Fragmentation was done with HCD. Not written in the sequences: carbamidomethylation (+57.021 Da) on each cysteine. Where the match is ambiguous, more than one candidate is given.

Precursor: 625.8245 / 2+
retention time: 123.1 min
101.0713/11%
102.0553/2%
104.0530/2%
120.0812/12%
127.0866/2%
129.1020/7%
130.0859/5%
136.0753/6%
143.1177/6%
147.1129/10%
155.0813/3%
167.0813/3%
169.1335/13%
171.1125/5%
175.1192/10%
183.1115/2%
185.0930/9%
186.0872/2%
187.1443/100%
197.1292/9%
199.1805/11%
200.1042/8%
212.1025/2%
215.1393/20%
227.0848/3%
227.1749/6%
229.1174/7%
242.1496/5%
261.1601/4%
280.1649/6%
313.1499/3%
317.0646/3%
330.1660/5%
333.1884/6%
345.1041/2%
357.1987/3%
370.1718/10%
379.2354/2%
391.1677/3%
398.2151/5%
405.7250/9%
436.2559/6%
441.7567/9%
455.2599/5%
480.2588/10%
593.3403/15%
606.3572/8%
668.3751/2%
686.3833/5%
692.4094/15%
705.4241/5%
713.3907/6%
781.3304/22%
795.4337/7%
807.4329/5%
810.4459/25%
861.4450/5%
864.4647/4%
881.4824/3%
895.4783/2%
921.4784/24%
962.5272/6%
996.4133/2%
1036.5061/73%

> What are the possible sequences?
- TLDGGDVLFTGR	firm

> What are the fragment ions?
120.08 is immonium F, 175.12 is y(1), 187.14 is a(2), 197.13 is b(2)-H2O, 215.14 is b(2), 229.12 is LD internal, 261.16 is LF internal, 330.17 is b(3), 333.19 is y(3), 345.10 is DGGD internal, 480.26 is y(4), 593.34 is y(5), 692.41 is y(6), 807.43 is y(7), 864.46 is y(8), 921.48 is y(9), 1036.51 is y(10)

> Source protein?
N(G),N(G)-dimethylarginine dimethylaminohydrolase 1 (DDAH1, O94760), residues 125 to 136.